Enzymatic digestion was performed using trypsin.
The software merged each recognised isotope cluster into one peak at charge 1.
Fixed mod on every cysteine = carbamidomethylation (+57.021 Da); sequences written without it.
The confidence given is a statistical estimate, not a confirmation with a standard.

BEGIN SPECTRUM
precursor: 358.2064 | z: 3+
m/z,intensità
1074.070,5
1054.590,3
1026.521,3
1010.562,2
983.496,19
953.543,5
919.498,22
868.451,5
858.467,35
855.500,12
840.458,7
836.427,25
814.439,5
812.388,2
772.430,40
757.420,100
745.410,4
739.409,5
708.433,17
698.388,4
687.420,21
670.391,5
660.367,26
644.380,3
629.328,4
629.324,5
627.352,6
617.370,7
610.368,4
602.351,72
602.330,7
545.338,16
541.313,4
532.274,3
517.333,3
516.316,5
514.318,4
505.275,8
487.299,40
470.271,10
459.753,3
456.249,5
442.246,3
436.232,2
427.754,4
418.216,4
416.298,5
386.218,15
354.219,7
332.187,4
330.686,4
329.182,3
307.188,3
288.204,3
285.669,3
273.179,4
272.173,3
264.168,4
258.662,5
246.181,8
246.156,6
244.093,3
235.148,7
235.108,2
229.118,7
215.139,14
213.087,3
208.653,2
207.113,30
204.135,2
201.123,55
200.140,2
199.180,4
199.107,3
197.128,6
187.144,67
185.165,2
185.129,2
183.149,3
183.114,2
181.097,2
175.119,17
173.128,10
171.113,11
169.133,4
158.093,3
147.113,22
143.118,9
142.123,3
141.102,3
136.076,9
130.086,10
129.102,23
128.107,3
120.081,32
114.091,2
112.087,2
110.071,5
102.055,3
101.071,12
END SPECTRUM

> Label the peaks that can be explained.
147.113 → y1 +K
416.298 → y3 +LR
208.653 → y3^2
545.338 → y4 +E
660.367 → y5 +D
330.686 → y5^2
757.420 → y6 +P
858.467 → y7 +T
215.139 → b2 +TL
129.102 → y1-H2O
130.086 → y1-NH3
200.140 → y3-NH3^2
264.168 → y4-H2O^2
739.409 → y6-H2O
840.458 → y7-H2O
953.543 → y8-H2O
197.128 → b2-H2O
187.144 → a2
102.055 → imm. E
112.087 → imm. R-NH3

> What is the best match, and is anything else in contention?
TLTPDELRK, 0.99

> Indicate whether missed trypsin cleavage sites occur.
Yes; the enzyme missed 1, after R8.

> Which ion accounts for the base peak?
The annotation at m/z 757.420 is y6, which stands for the last 6 residues (PDELRK), charge 1+.